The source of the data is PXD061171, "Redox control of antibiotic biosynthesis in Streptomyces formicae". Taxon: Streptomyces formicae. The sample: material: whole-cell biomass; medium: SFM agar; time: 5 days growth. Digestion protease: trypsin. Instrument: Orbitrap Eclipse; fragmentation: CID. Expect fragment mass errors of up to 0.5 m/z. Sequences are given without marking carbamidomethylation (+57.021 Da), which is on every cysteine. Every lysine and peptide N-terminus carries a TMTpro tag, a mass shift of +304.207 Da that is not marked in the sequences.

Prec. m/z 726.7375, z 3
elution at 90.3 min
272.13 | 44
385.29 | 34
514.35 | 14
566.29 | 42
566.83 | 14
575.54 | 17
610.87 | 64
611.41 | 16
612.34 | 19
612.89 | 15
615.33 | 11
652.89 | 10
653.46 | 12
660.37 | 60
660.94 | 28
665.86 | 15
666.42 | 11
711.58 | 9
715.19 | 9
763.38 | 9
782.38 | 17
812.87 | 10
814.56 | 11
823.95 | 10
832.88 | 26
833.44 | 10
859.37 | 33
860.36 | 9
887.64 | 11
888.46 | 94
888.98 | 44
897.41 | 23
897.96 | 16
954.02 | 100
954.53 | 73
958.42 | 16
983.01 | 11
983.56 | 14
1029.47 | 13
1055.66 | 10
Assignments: y2 = 272.13, y3 = 385.29, y4 = 514.35, y5 = 615.33, y7 = 859.37, y8 = 958.42, y9 = 1029.47, b5 = 814.56, b8++ = 575.54, b9++ = 610.87, b10++ = 660.37, b13++ = 832.88, b14++ = 897.41, b15++ = 954.02, b8-H2O++ = 566.29, b13-H2O++ = 823.95, b14-H2O++ = 888.46, b12++ or y14++ = 782.38, y7 isotope = 860.36
Interpretation: TPLVVYTAAVDETELPR (almost certain)
Modified residues: only the fixed ones | Precursor mass error: +0.1 ppm | Bonds covered: 8 of 16 | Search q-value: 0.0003 | From protein: Uncharacterized protein (KY5_3950, A0A291QBM5) | Observed mass: 2177.191 Da | Order not shown by the fragments: T1-V5, Y6-A8, D11-E12, P16-R17